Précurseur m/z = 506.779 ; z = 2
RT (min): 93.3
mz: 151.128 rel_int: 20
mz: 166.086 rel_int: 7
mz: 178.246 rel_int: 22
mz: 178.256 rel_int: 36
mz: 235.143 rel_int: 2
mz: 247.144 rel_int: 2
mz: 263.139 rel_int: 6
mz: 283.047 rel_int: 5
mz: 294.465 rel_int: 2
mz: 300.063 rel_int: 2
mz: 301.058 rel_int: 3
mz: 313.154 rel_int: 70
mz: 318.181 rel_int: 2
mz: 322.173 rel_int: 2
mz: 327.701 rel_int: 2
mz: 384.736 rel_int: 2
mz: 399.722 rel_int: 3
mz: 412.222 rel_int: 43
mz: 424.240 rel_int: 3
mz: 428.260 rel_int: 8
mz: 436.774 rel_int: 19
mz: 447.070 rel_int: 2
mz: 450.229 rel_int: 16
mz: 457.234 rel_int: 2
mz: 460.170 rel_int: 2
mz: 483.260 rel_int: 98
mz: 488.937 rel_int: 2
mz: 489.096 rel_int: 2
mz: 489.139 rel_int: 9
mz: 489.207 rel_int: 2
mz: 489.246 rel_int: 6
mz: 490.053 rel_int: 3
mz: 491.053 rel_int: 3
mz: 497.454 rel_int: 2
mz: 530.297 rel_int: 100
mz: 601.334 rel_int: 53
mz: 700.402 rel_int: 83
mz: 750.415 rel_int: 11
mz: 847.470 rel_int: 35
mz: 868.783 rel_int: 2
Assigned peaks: 166.086 (y1 +F), 313.154 (y2 +F), 412.222 (y3 +V), 483.260 (y4 +A), 750.415 (y7 +PGI), 263.139 (b2 +VY), 530.297 (b5 +PGI), 601.334 (b6 +A), 700.402 (b7 +V), 847.470 (b8 +F), 235.143 (a2), 247.144 (internal VF), 318.181 (internal AVF)
Candidates, best first:
* VYPGIAVFF - 0.50
* VYPGLAVFF - 0.50
Neutral mass: 1011.543 Da

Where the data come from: This one is from Homo sapiens. The sample: strain: JY cell line. Take into account that no protease digestion was applied to these peptides. Acquired with CID fragmentation.